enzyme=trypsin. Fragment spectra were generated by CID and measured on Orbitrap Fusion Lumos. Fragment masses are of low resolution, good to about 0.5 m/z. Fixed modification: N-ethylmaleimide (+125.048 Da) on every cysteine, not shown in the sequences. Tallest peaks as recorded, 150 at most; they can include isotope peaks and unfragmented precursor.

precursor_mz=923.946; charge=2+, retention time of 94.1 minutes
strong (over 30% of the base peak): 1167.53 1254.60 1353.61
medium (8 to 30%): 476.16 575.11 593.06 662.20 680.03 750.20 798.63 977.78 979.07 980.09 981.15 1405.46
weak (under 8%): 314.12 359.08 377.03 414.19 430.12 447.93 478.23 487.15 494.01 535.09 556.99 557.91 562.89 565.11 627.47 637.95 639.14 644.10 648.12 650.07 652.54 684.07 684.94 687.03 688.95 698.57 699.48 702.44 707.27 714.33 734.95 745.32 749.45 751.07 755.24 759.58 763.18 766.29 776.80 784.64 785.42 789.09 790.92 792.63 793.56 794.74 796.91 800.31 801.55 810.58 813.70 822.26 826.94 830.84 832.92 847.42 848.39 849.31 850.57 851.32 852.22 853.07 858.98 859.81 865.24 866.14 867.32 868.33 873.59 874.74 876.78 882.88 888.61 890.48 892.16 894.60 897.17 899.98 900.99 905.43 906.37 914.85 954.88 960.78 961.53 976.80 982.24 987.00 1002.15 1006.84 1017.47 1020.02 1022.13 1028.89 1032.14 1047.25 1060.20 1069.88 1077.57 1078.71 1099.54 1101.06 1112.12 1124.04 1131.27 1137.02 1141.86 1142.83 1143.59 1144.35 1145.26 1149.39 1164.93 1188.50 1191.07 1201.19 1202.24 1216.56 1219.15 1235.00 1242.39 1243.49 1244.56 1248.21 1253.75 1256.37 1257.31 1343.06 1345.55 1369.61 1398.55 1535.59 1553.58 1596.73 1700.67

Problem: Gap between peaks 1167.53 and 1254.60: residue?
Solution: The residue mass of serine (S) is 87.03, which matches the gap of 87.07.

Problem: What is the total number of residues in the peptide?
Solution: Length: 17 residues.

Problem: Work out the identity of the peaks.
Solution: [(1254.60, "y11"), (1167.53, "y10"), (1353.61, "y12"), (593.06, "y5 or b6"), (575.11, "b6-H2O or y5-H2O"), (680.03, "b7 or y6"), (476.16, "b5-H2O"), (798.63, "y15^2"), (662.20, "b7-H2O or y6-H2O"), (494.01, "b5"), (1553.58, "b15"), (377.03, "b4-H2O"), (1700.67, "b16"), (1535.59, "b15-H2O"), (1596.73, "y15")]

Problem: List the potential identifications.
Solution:
#1 SYSGVVSPDQFSDLAFK, probability 0.99

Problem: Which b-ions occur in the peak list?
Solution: b5, b15 and b16.

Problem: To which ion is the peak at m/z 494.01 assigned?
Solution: Ion: b5. m/z: 494.01. Corresponds to the first 5 residues (SYSGV), charge 1+.

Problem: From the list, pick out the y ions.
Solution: y10, y11, y12 and y15.